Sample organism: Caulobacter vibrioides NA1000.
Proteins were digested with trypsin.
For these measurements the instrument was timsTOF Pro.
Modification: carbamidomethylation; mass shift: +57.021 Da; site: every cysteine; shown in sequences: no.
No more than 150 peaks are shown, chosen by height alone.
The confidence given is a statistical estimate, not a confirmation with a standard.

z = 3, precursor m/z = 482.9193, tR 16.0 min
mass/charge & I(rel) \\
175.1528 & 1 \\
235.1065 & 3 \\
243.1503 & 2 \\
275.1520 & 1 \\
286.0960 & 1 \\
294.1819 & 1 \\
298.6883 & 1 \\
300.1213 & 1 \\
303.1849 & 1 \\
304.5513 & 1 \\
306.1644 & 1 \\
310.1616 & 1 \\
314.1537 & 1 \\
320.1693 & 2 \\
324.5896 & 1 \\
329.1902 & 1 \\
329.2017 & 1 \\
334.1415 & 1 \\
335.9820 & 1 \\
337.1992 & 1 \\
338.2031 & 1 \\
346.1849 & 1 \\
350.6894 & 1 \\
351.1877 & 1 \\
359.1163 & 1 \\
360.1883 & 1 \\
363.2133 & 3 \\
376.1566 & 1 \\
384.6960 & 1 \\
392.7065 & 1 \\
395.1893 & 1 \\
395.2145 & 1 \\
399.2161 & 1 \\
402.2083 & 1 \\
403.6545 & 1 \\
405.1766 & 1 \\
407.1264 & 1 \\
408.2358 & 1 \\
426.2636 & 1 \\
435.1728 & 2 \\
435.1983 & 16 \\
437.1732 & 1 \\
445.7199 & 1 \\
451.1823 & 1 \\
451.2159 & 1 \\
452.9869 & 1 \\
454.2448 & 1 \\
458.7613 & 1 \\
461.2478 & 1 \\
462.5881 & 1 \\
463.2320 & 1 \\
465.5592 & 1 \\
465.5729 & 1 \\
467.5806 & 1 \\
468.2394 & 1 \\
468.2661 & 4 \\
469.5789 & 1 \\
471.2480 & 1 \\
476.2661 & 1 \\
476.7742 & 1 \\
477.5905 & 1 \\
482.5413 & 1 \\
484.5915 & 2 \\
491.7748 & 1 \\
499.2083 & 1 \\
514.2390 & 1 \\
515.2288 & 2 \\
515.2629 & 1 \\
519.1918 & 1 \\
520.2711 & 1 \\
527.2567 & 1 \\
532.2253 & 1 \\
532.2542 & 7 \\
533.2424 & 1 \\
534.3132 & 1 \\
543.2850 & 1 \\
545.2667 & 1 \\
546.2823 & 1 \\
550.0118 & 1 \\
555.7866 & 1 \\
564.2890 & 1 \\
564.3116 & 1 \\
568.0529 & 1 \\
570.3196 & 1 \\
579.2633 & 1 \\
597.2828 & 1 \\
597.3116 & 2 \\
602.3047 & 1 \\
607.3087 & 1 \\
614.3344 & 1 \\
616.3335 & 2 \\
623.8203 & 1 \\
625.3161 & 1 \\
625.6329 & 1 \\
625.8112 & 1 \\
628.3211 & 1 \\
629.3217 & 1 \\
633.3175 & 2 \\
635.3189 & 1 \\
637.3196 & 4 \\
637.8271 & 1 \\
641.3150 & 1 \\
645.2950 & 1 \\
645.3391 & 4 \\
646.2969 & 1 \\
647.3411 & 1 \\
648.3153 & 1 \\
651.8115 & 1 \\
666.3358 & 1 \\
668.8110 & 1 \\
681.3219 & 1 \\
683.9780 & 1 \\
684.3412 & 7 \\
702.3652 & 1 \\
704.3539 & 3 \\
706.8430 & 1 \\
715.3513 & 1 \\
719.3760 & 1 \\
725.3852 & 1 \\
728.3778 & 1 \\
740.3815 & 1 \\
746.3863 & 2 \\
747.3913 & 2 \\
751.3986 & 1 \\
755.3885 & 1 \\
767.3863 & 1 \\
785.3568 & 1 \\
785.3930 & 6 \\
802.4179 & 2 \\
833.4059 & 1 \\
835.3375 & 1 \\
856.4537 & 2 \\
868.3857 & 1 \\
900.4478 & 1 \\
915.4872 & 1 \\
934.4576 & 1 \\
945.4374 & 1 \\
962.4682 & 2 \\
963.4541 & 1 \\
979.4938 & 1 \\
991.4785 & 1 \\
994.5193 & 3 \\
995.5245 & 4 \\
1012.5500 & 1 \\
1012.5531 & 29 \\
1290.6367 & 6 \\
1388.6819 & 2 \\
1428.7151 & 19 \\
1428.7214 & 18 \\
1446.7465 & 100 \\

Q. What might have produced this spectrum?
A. RYDPLTSEGPRR
Posterior probability: 0.99
Competing matches: none

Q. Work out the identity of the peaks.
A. 243.15 = y4^2 | 614.33 = y5 | 351.19 = y6^2 | 802.42 = y7 | 915.49 = y8 | 1012.55 = y9 | 564.29 = y10^2 | 1290.64 = y11 | 320.17 = b2 | 435.20 = b3 | 532.25 = b4 | 645.34 = b5 | 746.39 = b6 | 833.41 = b7 | 962.47 = b8 | 468.27 = y4-NH3 | 597.31 = y5-NH3 | 684.34 = y6-NH3 | 785.39 = y7-NH3 | 392.71 = y7-H2O^2 | 995.52 = y9-NH3 | 555.79 = y10-NH3^2 | 637.32 = y11-NH3^2 | 514.24 = b4-H2O | 515.23 = b4-NH3 | 628.32 = b5-NH3 | 728.38 = b6-H2O | 945.44 = b8-NH3 | 934.46 = a8 | 1446.75 = parent | 637.83 = y11-NH3^2 iso1 | 747.39 = b6 iso1

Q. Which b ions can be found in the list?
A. b2, b3, b4, b5, b6, b7 and b8.

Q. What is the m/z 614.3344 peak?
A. The annotation at m/z 614.3344 is y5, which stands for the last 5 residues (EGPRR), charge 1+.

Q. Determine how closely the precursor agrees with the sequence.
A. Theoretical m/z = 482.9198, thus error = -1.0 ppm.

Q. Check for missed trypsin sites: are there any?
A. The peptide has 2, after R1 and R11.